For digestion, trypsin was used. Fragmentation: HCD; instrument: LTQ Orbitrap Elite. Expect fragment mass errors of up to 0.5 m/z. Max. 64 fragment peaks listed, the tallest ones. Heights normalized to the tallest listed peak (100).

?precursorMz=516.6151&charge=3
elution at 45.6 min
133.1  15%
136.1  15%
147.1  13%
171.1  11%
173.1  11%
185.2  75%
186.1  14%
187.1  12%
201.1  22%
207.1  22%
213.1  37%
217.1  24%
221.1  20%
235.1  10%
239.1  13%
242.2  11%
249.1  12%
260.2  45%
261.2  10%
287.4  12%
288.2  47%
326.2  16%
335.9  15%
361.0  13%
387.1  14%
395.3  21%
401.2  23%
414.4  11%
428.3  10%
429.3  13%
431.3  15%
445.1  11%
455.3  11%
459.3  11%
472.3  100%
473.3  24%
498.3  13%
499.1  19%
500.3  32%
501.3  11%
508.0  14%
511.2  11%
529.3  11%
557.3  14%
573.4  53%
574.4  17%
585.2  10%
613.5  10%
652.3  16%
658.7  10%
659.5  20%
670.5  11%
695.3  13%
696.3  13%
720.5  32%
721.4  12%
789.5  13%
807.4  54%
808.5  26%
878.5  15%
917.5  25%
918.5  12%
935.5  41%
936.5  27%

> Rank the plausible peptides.
VITDALGASFTPDLK [99%]

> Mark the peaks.
y1+: 147.1
a2+: 185.2
b2+: 213.1
y2-H2O+: 242.2
y2+: 260.2
b7++: 335.9
b4+: 429.3
y4+: 472.3
y4+ M+1: 473.3
b5+: 500.3
b5+ M+1: 501.3
y5+: 573.4
y5+ M+1: 574.4
b6+: 613.5
b7+: 670.5
y6+: 720.5
y6+ M+1: 721.4
y7+: 807.4
y7+ M+1: 808.5
y8+: 878.5
y9+: 935.5
y9+ M+1: 936.5

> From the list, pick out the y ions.
y1, y2, y4, y5, y6, y7, y8 and y9.

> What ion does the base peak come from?
m/z 472.3 is assigned as y4+, that is, the last 4 residues (PDLK), charge 1+.

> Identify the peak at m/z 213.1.
Assignment for m/z 213.1: b2+, i.e. the first 2 residues (VI), charge 1+.

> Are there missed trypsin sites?
Zero.